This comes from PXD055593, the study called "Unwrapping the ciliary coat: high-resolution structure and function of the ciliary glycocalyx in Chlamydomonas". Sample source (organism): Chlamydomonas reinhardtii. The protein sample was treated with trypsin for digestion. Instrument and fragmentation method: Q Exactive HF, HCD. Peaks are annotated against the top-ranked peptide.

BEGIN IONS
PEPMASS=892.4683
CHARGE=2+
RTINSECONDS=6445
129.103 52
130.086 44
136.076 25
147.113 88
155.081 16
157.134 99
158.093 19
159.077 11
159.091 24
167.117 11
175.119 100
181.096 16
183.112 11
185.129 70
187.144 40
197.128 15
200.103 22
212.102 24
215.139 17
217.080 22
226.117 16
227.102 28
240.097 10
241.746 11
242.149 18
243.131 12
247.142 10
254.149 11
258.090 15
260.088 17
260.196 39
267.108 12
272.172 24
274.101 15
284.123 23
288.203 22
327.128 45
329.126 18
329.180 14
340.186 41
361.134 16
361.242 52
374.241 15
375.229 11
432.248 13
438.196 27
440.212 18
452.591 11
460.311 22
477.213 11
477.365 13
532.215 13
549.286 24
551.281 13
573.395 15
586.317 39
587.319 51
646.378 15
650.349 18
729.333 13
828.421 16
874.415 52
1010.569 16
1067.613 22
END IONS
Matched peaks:
y1	147.113
y2	260.196
y3	361.242
y4	460.311
y5	573.395
y10	1010.569
y11	1067.613
b2	185.129
b3	242.149
b4	329.180
y1-18	129.103
y1-17	130.086
b2-18	167.117
a2	157.134
int. GPG	212.102
int. GSD	260.088
int. DTG	274.101
int. GPE	284.123
int. GDGP	327.128
int. PEL	340.186
int. GSDT	361.134
int. PGGPE	438.196
int. PGGPEL	551.281
Peptide candidates:
1. ALGSDTGDGPGGPELVTIK [high]
PTMs: none
Elemental formula: C76H126N20O29
Calculated monoisotopic mass: 1782.9000 Da
Explained intensity: 48%
Bonds covered: 10 of 18
Species: Chlamydomonas reinhardtii
Neutral mass: 1782.922 Da
Order taken from the database: A1-L2, D5-D8, P10-E14